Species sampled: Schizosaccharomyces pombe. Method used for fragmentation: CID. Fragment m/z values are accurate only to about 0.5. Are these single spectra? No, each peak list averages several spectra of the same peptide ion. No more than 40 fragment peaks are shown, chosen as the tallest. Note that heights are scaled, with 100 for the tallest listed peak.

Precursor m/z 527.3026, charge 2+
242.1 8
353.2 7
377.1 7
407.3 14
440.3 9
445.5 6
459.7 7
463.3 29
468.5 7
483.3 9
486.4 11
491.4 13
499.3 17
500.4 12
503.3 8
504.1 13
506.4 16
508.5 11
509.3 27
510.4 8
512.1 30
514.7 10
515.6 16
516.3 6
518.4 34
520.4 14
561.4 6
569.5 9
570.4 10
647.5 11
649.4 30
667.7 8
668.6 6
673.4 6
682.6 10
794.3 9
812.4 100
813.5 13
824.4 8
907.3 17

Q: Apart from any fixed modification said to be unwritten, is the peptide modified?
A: No, nothing to report.

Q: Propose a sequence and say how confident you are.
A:
1. AGIYEIFLK (0.99)

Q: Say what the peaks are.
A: 407.3 y3, 520.4 y4, 649.4 y5, 812.4 y6, 463.3 y7++, 242.1 b3, 647.5 b6, 794.3 b7, 907.3 b8, 503.3 y4-NH3, 516.3 b5-H2O, 377.1 a4, 518.4 precursor-H2O++, 813.5 y6 iso1

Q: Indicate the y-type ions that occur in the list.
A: y3, y4, y5, y6 and y7.

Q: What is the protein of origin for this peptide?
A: Uncharacterized protein C20H4.06c (SPAC20H4.06c, Q9HE07), residues 379 to 387.

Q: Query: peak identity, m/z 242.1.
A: m/z 242.1 is due to b3, that is, the first 3 residues (AGI), charge 1+.

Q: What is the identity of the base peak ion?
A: m/z 812.4 is assigned as y6, that is, the last 6 residues (YEIFLK), charge 1+.